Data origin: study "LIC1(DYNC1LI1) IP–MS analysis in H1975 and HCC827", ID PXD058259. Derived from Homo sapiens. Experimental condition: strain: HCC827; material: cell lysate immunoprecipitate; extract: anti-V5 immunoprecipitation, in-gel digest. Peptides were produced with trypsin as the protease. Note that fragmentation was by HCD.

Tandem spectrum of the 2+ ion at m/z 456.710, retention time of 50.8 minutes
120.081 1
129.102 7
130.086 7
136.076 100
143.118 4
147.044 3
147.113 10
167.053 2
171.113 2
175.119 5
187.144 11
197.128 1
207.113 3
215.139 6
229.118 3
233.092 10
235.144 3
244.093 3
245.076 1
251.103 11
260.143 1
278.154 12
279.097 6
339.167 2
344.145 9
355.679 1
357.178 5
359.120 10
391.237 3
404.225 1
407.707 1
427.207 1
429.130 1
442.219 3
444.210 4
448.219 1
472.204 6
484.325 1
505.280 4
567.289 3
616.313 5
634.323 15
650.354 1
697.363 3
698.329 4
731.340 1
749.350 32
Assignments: y1 +K 147.113 | y2 +M 278.154 | y3 +L 391.237 | y4 +N 505.280 | y5 +E 634.323 | y6 +D 749.350 | b2 +YD 279.097 | y1-H2O 129.102 | y1-NH3 130.086 | y2-H2O 260.143 | y5-H2O 616.313 | y6-H2O 731.340 | a2 251.103 | int(EN) 244.093 | int(DE) 245.076 | int(ENL-H2O) 339.167 | int(ENL) 357.178 | int(DEN) 359.120 | int(DENL) 472.204 | imm(Y) 136.076
Peptide matches:
1) YDENLMK [0.99]
Matched intensity: 73%
Cleavages seen: 6 of 6
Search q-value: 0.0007
Protein: Retinoic acid-induced protein 1 (RAI1, Q7Z5J4)
Location: 141-147
Species: Homo sapiens